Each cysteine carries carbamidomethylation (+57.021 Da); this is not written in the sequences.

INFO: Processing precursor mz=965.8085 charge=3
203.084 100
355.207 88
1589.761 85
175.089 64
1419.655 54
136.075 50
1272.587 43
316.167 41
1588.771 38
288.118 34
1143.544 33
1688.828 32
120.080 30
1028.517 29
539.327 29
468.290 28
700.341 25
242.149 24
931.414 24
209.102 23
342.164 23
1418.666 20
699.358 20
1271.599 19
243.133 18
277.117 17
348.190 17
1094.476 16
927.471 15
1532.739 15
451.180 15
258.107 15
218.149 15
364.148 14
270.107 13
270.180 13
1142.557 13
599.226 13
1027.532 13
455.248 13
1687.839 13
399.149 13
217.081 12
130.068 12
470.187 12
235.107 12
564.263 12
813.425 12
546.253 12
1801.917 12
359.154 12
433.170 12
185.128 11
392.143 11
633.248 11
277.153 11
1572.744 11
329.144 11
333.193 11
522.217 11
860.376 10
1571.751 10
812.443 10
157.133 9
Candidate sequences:
1. MALQEASEAYLVGLFEDTN[+0.9840]LCAIHAK, probability 98%
Mods: deamidation on N19; Formula: C127H199N31O42S2; Calculated mass: 2894.3830 Da; Share of listed intensity explained: 78%; Protein: Histone H3.2 (H3C15, Q71DI3); Organism: Homo sapiens; Order taken from the database: M1-A2, Q4-E8, A25-K26
Interpreted peaks: b2 203.084, y3 355.207, y14 1589.761, a2 175.089, y12 1419.655, imm Y 136.075, y11 1272.587, b3 316.167, internal EAS 288.118, y10 1143.544, y15 1688.828, imm F 120.080, y9 1028.517, y5 539.327, y4 468.290, internal LQ 242.149, b9 931.414, internal HA 209.102, y6 699.358, internal FE 277.117, internal AYL 348.190, b10 1094.476, y8 927.471, y13 1532.739, internal SEAY 451.180, internal QE 258.107, y2 218.149, internal EAY 364.148, internal EAS-H2O 270.107, internal LVG 270.180, internal SE 217.081, internal AY 235.107, y16 1801.917, internal ASEA 359.154, internal AL 185.128, internal FED 392.143, internal YL 277.153, y14-NH3 1572.744, internal QEA 329.144, b8 860.376, y14-H2O 1571.751, y7 812.443, internal AL-CO 157.133

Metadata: The origin of the sample is Homo sapiens. Sample details: clinical group: histologically normal; time: fetal; material: heart; extract: basic reversed-phase peptide fractionation; method: basic reversed-phase fractionation, LTQ Orbitrap Elite; fraction: 14. Precursor fragmentation: HCD.